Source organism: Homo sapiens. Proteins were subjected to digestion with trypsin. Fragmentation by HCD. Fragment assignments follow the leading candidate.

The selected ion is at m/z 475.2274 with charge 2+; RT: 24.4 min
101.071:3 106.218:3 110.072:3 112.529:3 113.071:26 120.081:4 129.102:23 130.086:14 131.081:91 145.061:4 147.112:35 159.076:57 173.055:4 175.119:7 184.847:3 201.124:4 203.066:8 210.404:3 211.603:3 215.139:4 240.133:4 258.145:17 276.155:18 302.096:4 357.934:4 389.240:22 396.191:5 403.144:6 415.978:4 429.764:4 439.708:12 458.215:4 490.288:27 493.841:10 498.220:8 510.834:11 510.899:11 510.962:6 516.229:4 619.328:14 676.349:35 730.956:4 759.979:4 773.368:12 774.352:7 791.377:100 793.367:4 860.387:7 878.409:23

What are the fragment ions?
ion	m/z
y1	147.112
y2	276.155
y3	389.240
y4	490.288
y5	619.328
y6	676.349
y7	791.377
y7 2+	396.191
y8	878.409
y8 2+	439.708
b2	159.076
y1-H2O	129.102
y1-NH3	130.086
y2-H2O	258.145
y7-H2O	773.368
y7-NH3	774.352
a2	131.081
N[Deamidated]G-CO internal	145.061
N[Deamidated]G internal	173.055
SN[Deamidated] internal	203.066
TL internal	215.139
N[Deamidated]GE internal	302.096
N[Deamidated]GET internal	403.144

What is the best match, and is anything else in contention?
{"ASN[Deamidated]GETLEK": "confident"}

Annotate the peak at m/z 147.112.
The ion y1 gives the peak at m/z 147.112; it corresponds to the last residue (K), charge 1+.